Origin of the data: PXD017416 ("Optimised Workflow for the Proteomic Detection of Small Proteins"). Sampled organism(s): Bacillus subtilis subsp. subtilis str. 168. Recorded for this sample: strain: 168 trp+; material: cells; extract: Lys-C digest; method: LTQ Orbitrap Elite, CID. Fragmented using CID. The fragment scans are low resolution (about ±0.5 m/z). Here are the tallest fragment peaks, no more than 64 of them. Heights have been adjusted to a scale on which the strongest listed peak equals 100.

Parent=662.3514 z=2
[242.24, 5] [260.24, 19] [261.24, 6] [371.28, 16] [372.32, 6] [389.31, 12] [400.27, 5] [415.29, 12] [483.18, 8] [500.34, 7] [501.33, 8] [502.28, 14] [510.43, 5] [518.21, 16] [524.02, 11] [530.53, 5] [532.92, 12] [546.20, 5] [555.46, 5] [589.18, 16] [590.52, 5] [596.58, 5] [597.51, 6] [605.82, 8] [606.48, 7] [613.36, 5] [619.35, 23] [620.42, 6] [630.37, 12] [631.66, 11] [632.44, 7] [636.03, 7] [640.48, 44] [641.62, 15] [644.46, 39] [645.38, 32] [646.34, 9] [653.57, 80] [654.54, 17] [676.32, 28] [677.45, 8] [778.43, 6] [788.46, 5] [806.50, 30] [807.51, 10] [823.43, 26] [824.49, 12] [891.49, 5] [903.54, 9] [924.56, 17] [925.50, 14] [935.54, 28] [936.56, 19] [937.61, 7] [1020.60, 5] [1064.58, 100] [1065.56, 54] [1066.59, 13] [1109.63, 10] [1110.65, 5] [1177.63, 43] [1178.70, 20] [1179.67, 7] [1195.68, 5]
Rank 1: TYRANTVEELK
Conf.: confident
Modifications: none | Precursor error: +3.9 ppm | Matched intensity: 50% | Bond coverage: 7 of 10 | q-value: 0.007 | Protein: 3D-(3,5/4)-trihydroxycyclohexane-1,2-dione hydrolase (iolD, P42415) | Neutral mass: 1322.688 Da | Order taken from the database: T1-Y2, A4-N5, T6-V7
Fragment ions:
y2	260.24
y3	389.31
y4	518.21
y8	903.54
y9(2+)	530.53
b5	606.48
b7	806.50
b8	935.54
b9	1064.58
b9(2+)	532.92
b10	1177.63
y2-18	242.24
y3-18	371.28
y4-18	500.34
y4-17	501.33
b7-18	788.46
a7	778.43
precursor-18(2+)	653.57
b7 iso1	807.51
b8 iso1	936.56
b9 iso1	1065.56
b10 iso1	1178.70